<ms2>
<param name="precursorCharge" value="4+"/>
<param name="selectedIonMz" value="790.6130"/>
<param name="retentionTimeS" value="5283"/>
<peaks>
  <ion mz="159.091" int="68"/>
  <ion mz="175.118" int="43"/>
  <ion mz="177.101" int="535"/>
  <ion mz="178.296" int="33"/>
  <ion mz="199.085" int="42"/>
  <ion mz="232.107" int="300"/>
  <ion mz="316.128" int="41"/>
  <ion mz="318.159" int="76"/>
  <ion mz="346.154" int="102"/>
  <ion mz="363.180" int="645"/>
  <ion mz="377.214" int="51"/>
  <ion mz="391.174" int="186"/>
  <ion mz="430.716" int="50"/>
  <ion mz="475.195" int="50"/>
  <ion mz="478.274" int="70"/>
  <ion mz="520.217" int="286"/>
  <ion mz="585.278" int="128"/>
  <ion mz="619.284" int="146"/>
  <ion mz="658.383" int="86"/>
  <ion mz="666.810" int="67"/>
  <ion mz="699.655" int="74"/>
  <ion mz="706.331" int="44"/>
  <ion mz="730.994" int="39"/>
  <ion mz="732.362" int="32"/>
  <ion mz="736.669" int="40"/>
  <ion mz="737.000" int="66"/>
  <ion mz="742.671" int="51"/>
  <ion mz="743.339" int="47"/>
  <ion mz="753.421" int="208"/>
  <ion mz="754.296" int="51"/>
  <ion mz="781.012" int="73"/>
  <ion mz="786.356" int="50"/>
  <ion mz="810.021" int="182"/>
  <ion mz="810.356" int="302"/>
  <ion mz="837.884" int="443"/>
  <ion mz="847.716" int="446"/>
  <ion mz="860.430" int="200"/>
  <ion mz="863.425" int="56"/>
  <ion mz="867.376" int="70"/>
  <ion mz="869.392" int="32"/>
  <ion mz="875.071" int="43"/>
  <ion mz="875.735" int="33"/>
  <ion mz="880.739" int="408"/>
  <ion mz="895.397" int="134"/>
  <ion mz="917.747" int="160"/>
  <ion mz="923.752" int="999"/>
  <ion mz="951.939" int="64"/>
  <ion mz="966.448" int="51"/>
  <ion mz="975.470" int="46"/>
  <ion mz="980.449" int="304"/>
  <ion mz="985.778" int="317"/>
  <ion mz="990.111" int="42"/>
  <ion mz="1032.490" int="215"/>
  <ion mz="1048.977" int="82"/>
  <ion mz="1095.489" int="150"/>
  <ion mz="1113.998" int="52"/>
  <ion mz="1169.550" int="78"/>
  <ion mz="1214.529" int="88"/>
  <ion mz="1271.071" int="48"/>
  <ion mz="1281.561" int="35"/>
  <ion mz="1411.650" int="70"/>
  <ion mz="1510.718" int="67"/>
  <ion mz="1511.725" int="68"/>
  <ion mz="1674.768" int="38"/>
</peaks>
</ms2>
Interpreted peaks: {"y(1)": 175.118, "y(5)": 658.383, "y(8)": 975.470, "y(9)": 1032.490, "y(10)": 1169.550, "y(10)^2": 585.278, "y(11)^2": 666.810, "y(15)": 1674.768, "y(15)^2": 837.884, "y(16)^2": 895.397, "y(17)^2": 951.939, "y(18)^2": 980.449, "y(19)^2": 1048.977, "y(19)^3": 699.655, "y(20)^3": 742.671, "y(21)^3": 781.012, "y(22)^2": 1214.529, "y(22)^3": 810.021, "y(23)^2": 1271.071, "y(23)^3": 847.716, "y(24)^3": 880.739, "y(25)^3": 923.752, "y(26)^3": 985.778, "b(2)": 391.174, "b(3)": 520.217, "b(4)": 619.284, "b(5)": 732.362, "b(12)^2": 743.339, "a(1)": 177.101, "a(2)": 363.180, "precursor-17^4": 786.356, "int. WE": 316.128, "imm(W)": 159.091, "y(22)^3 isotope": 810.356}
Possible identities:
#1 (+57.02)-FWEVISDEHGIDPTGSYHGDSDLQLER [likely]
Measured neutral mass: 3158.423 Da

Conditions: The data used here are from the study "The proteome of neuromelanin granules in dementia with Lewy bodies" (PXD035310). This sample is of Homo sapiens origin. Protein digestion was performed with trypsin. MS/MS on Orbitrap Fusion Lumos, fragmentation by HCD.